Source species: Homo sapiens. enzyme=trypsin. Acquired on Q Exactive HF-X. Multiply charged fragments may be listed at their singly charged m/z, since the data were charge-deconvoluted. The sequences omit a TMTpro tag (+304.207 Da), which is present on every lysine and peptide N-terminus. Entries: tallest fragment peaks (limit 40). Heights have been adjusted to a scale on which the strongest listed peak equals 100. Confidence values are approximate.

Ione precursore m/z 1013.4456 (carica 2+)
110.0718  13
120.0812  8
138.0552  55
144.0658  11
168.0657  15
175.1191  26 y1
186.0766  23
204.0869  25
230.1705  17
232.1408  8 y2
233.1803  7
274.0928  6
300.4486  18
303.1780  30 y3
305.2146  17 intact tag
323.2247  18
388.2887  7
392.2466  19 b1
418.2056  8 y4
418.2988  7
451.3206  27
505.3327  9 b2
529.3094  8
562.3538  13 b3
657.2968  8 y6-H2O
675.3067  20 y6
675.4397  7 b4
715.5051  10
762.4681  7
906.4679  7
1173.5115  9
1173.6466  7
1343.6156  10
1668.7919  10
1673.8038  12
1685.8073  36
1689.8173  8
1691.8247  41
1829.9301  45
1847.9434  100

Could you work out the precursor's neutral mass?
Subtract 1.00728 from the m/z and multiply the result by 2: 2024.877 Da.

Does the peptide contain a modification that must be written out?
Yes, report phosphorylation on S5 and phosphorylation on S7.

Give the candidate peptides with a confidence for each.
1) SLGLS(ph)LS(ph)GGDQEDAGR 99%

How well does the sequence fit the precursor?
That is an error of -0.6 ppm, since the calculated m/z is 1013.4462.

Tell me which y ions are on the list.
y1, y2, y3, y4 and y6.

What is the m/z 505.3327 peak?
m/z 505.3327, ion b2, the first 2 residues (SL), charge 1+.